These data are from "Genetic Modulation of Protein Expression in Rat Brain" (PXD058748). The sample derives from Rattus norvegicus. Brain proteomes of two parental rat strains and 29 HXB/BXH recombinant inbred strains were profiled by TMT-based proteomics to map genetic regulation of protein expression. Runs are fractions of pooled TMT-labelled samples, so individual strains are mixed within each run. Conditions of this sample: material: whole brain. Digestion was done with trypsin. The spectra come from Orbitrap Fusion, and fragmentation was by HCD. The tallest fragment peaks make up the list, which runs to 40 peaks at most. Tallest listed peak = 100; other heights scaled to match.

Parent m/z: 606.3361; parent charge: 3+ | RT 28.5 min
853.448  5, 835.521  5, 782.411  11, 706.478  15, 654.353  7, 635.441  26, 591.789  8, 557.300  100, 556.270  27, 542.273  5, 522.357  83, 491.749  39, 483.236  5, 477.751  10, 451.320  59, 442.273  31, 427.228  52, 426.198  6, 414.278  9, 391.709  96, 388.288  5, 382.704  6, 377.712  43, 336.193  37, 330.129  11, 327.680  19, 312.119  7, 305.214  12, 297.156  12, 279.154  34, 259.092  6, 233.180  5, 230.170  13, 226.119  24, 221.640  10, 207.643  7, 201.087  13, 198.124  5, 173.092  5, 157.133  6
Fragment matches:
internal AE-CO	173.09
internal PQ-CO	198.12
internal AE	201.09
b1++	221.64
internal PQ	226.12
internal EE	259.09
b2++	279.15
internal PQA	297.16
whole tag	305.21
internal AEE-H2O	312.12
b3++	327.68
internal AEE	330.13
b4-H2O++	382.70
b4++	391.71
a1+	414.28
internal PQAE	426.20
b5++	427.23
b1+	442.27
y1+	451.32
b6-NH3++	483.24
b6++	491.75
y2+	522.36
b7++	556.27
b2+	557.30
b8++	591.79
y3+	635.44
b3+	654.35
y4+	706.48
b4+	782.41
y5+	835.52
b5+	853.45
What it could be:
1. [+304.2071]-HDPQAEEALAK[+304.2071] (fairly high)
Modified residues: a TMTpro tag on the N-terminus and a TMTpro tag on K11; Molecular formula: C67[13C]14H131N17[15N]4O25; Intensity explained: 85%; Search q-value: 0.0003; Source protein: Cohesin subunit SA (Stag1, A0A8I6ADB5); Residues: 444-454; Species: Rattus norvegicus; Precursor neutral mass: 1815.986 Da; Order taken from the database: none